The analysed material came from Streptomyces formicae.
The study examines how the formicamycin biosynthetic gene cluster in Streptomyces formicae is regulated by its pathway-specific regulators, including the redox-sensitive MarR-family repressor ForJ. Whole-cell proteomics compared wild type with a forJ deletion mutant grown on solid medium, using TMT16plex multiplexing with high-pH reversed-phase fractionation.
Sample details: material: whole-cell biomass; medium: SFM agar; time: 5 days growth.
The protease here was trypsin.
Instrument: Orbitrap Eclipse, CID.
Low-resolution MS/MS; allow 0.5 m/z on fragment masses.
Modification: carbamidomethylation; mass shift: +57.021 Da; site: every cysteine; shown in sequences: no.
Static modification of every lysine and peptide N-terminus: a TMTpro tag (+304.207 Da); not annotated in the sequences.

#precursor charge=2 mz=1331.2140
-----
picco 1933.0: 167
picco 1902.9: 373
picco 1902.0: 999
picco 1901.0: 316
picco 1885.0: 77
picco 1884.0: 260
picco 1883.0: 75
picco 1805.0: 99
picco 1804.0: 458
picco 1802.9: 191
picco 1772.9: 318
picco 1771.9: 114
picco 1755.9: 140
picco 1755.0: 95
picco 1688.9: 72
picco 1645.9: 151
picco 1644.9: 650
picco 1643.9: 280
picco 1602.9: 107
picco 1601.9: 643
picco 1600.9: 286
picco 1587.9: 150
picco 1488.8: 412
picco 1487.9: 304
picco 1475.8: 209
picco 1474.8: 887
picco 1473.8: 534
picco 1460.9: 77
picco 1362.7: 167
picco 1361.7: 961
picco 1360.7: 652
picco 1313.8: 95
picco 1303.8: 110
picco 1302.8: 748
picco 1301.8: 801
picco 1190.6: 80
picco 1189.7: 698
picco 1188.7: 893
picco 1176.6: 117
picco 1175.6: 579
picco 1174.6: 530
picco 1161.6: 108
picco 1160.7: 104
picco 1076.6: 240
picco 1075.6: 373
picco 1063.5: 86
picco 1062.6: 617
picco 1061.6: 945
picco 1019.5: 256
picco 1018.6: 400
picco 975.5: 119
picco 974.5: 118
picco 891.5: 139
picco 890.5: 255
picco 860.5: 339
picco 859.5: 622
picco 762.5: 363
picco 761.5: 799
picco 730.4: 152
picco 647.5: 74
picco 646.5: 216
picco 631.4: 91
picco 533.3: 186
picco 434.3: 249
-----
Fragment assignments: b1 at 434.3, b2 at 533.3, y6 at 631.4, b3 at 646.5, b3 M+1 at 647.5, y7 at 730.4, b4 at 761.5, b4 M+1 at 762.5, y8 at 859.5, y8 M+1 at 860.5, b5 at 890.5, b5 M+1 at 891.5, y9 at 974.5, b6 at 1018.6, b6 M+1 at 1019.5, y10 at 1061.6, y10 M+1 at 1062.6, b7 at 1075.6, b7 M+1 at 1076.6, a8 at 1160.7, y11 at 1174.6, b8 at 1188.7, b8 M+1 at 1189.7, b9 at 1301.8, b9 M+1 at 1302.8, y12 at 1360.7, y13 at 1473.8, b10 at 1487.9, b11 at 1600.9, y15 at 1643.9, y16-NH3 at 1755.0, y16 at 1771.9, b13 at 1802.9, y17-H2O at 1883.0, y17-NH3 at 1884.0, y17-NH3 M+1 at 1885.0, y17 at 1901.0
Best candidate: EVLDEQGILWISDEVQTGLGR (fairly confident, 90%)
Modified residues: only the fixed ones | Monoisotopic mass: 2660.3982 Da | Mass error: +5.7 ppm | Explained intensity: 62% | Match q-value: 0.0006 | Protein match: alanine--glyoxylate transaminase (KY5_6702, A0A291QIU6) | Position in protein: 228-248 | Organism: Streptomyces formicae | Measured neutral mass: 2660.413 Da | Stretches of unproven order: Q16-R21